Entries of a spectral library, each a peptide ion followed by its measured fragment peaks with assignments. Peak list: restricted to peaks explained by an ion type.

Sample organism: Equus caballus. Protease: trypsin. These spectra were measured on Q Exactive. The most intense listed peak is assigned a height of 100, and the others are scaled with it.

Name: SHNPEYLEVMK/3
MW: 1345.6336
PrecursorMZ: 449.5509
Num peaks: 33
102.055 31 imm E
104.053 9 imm M
110.071 8 imm H
129.102 31 y1-H2O
130.086 15 y1-NH3
136.075 100 imm Y
147.113 32 y1
197.102 2 a2
201.123 4 EV-CO internal
212.102 4 NP internal
215.138 3 LE-CO internal
225.097 62 b2
227.102 4 PE internal
229.117 9 EV internal
243.133 19 LE internal
249.159 19 YL-CO internal
274.607 3 b5-NH3^2
277.154 10 YL internal
278.152 30 y2
321.129 9 b3-H2O
322.113 9 b3-NH3
339.140 43 b3
341.143 3 NPE internal
342.201 8 LEV internal
377.220 14 y3
406.195 13 EYL internal
419.168 2 b4-NH3
436.191 9 b4
488.253 9 y4-H2O
506.264 27 y4
565.235 16 b5
619.346 14 y5
782.405 12 y6
Match probability: 99%

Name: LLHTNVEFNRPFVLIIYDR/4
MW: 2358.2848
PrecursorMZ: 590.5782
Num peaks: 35
102.055 6 imm E
110.071 33 imm H
120.081 47 imm F
136.075 20 imm Y
158.092 4 y1-NH3
175.118 49 y1
199.180 30 a2
227.175 11 b2
239.113 10 HT internal
251.149 4 LH internal
273.119 10 y2-NH3
290.145 11 y2
364.233 26 b3
436.181 10 y3-NH3
453.208 74 y3
465.281 10 b4
549.265 3 y4-NH3
566.292 100 y4
579.325 11 b5
612.827 6 b10^2
613.326 7 b10^2 13C
678.391 12 b6
679.376 42 y5
725.879 3 b12-H2O^2
734.886 27 b12^2
735.387 30 b12^2 13C
775.416 3 b13-H2O^2
776.933 16 y12^2
777.436 17 y12^2 13C
784.420 41 b13^2
784.921 48 b13^2 13C
792.460 14 y6
832.455 9 b14-NH3^2
840.964 18 b14^2
841.462 29 y13^2
Match probability: 99%

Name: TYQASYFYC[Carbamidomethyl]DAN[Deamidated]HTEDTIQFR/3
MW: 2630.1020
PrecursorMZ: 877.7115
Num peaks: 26
101.071 35 imm Q
110.071 36 imm H
120.081 8 imm F
133.043 10 imm C(cam)
136.076 51 imm Y
175.119 10 y1
237.123 100 a2
265.118 20 b2
393.176 18 b3
450.246 7 y3
464.214 9 b4
664.375 17 y5
779.403 9 y6
804.341 12 y13^2
885.872 23 y14^2
959.408 23 y15^2
959.908 30 y15^2 13C
1009.488 17 y8
1040.941 13 y16^2
1084.455 15 y17^2
1084.954 25 y17^2 13C
1119.976 19 y18^2
1120.476 29 y18^2 13C
1146.553 14 y9
1175.496 11 y19-NH3^2
1175.990 18 y19-NH3^2 13C
Match probability: 95%

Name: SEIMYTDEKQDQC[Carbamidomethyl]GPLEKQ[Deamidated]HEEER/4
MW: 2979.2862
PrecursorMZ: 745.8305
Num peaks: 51
102.055 2 imm E
104.053 7 imm M
136.076 14 imm Y
175.119 10 y1
189.087 47 a2
217.081 100 b2
217.137 22 IM-CO internal
237.123 2 YT-CO internal
245.132 8 IM internal
265.117 5 YT internal
267.116 17 MY-CO internal
295.110 6 MY internal
302.171 4 a3
304.161 13 y2
330.165 46 b3
346.123 2 TDE internal
433.204 5 y3
461.205 4 b4
478.724 4 y7^2
543.246 3 y8^2
562.245 5 y4
648.316 7 y10^2
676.827 9 y11^2
699.304 13 y5
714.319 7 y17^3
714.657 15 y17^3 13C
752.665 7 y18^3
752.996 13 y18^3 13C
756.839 9 y12^2
786.347 38 y19^3
811.862 5 y13-H2O^2
812.356 5 y13-NH3^2
812.856 7 y13-NH3^2 13C
820.869 9 y13^2
828.345 8 y6
840.702 42 y20^3
841.036 76 y20^3 13C
878.380 18 y14^2
884.382 32 y21^3
922.076 21 y22^3
933.405 5 y15-H2O^2
933.897 7 y15-NH3^2
942.409 11 y15^2
956.443 9 y7
1006.455 5 y16^2
1085.481 4 y8
1086.485 4 y8 13C
1128.491 10 y18^2
1179.021 10 y19^2
1260.545 6 y20^2
1352.628 4 y11
Match probability: 99%